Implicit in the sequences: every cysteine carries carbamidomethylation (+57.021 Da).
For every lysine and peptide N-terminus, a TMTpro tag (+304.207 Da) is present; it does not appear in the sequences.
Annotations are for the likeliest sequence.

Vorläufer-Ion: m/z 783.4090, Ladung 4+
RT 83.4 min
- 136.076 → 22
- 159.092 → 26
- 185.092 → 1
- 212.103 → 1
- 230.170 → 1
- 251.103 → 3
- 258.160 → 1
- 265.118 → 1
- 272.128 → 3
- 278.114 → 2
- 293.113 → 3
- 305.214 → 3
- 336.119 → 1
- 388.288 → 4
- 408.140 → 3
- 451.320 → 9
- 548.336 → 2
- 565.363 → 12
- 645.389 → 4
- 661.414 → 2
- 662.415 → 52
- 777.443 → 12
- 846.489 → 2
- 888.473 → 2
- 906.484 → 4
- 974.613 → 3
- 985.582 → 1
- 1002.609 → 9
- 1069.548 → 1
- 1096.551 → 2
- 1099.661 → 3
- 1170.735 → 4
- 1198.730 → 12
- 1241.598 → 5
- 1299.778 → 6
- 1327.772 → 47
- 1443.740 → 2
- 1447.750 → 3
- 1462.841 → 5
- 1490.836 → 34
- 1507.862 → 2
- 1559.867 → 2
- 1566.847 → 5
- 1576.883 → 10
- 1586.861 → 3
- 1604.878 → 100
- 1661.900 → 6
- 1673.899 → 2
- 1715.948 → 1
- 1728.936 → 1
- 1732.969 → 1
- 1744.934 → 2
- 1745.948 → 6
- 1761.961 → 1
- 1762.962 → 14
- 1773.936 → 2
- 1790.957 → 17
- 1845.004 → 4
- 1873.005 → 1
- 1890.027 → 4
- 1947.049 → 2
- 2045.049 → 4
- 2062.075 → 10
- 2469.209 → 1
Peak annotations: 451.320 -> y1 +K; 565.363 -> y2 +N; 662.415 -> y3 +P; 777.443 -> y4 +D; 906.484 -> y5 +E; 1069.548 -> y6 +Y; 1241.598 -> y8 +GD; 1002.609 -> b6; 1099.661 -> b7 +P; 1198.730 -> b8 +V; 1327.772 -> b9 +E; 1490.836 -> b10 +Y; 1604.878 -> b11 +N; 1790.957 -> b12 +W; 1890.027 -> b13 +V; 1947.049 -> b14 +G; 2062.075 -> b15 +D; 2469.209 -> b18 +YED; 548.336 -> y2-NH3; 645.389 -> y3-NH3; 888.473 -> y5-H2O; 985.582 -> b6-NH3; 1586.861 -> b11-H2O; 1773.936 -> b12-NH3; 1873.005 -> b13-NH3; 2045.049 -> b15-NH3; 974.613 -> a6; 1170.735 -> a8; 1299.778 -> a9; 1462.841 -> a10; 1576.883 -> a11; 1762.962 -> a12; 212.103 -> internal PN; 265.118 -> internal EY-CO; 278.114 -> internal YN; 293.113 -> internal EY; 336.119 -> internal GDY; 408.140 -> internal DYE; 136.076 -> imm. Y; 159.092 -> imm. W; 305.214 -> tag ion
Top hit: LRPISMPVEYNWVGDYEDPNK
Match confidence: very high
Modifications: only the fixed ones; Monoisotopic mass: 3129.6091 Da; Mass error: -0.7 ppm; Explained intensity: 89%; Backbone bonds with an ion: 15 of 20; Protein's organism: Rattus norvegicus

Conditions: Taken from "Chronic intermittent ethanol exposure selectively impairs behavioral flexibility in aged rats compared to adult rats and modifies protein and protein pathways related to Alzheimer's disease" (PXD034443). The origin of the sample is Rattus norvegicus. Sample conditions: material: hippocampus; time: aged (70 weeks old at start); tmt mix: ethanol gavage and water gavage rats; fraction: 6. Protease for the digest: trypsin. The spectra were recorded on Q Exactive HF.